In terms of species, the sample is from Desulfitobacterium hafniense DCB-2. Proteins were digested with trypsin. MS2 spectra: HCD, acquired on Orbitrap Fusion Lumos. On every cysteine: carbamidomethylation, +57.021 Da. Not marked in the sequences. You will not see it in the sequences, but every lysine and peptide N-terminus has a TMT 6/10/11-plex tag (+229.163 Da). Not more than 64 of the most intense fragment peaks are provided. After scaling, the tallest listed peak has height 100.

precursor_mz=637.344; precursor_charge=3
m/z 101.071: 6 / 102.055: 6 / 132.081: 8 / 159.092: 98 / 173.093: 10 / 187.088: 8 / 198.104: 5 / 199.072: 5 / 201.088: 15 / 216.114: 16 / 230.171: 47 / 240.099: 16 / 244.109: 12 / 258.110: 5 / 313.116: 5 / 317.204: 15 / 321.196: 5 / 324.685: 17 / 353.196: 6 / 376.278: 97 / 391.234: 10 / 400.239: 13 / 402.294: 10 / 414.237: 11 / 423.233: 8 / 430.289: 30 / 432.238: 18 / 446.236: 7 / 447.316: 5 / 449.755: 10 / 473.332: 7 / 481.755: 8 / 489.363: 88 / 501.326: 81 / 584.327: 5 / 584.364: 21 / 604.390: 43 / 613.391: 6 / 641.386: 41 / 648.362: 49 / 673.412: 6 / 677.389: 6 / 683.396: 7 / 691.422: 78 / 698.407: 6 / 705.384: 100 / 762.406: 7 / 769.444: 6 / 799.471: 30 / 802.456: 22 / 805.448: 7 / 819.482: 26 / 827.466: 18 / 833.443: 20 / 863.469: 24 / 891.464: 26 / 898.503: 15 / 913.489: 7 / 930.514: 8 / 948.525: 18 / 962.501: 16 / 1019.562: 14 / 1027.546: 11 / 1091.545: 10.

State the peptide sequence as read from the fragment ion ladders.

Precursor: m/z 637.344; charge: 3+; neutral mass: 1909.010 Da.

y ladder (C-terminus first), start = water + proton (19.018):
y1 376.278: +357.260 = K(+229.16)
y2 489.363: +113.085 = L/I
y3 604.390: +115.027 = D
y4 691.422: +87.032 = S
y5 819.482: +128.060 = Q
y6 948.525: +129.043 = E
y7 1019.562: +71.037 = A
Remainder from the last y ion to MH+: 890.46 = a gap that this step does not resolve

b series, N-terminal residue first, counted from a proton (1.007):
b1 317.204: +316.197 = S with the terminal +229.16
b2 430.289: +113.085 = L/I
b3 501.326: +71.037 = A
b4 648.362: +147.036 = M(+15.99)
b5 705.384: +57.022 = G
b6 891.464: +186.080 = W
b7 962.501: +71.037 = A
b8 1091.545: +129.044 = E

Result: SLAM[Oxidation]GWAEQSDLK, 1909.002 Da (calculated). The steps do not tell L from I, so the letters chosen there are not shown by the ladders.

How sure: 99%
Ions assigned: {"y1": 376.278, "y2": 489.363, "y3": 604.390, "y4": 691.422, "y5": 819.482, "y6": 948.525, "y7": 1019.562, "b1": 317.204, "b2": 430.289, "b3": 501.326, "b4": 648.362, "b5": 705.384, "b6": 891.464, "b7": 962.501, "b8": 1091.545, "y4-H2O": 673.412, "y5-NH3": 802.456, "y6-H2O": 930.514, "b4-CH4SO": 584.364, "b5-CH4SO": 641.386, "b6-CH4SO": 827.466, "b7-CH4SO": 898.503, "b8-CH4SO": 1027.546, "a2": 402.294, "a3": 473.332, "a5": 677.389, "a6": 863.469, "AE-CO internal": 173.093, "AE internal": 201.088, "GW-CO internal": 216.114, "EQ-H2O internal": 240.099, "GW internal": 244.109, "EQ internal": 258.110, "immonium Q": 101.071, "immonium E": 102.055, "immonium W": 159.092, "whole tag": 230.171}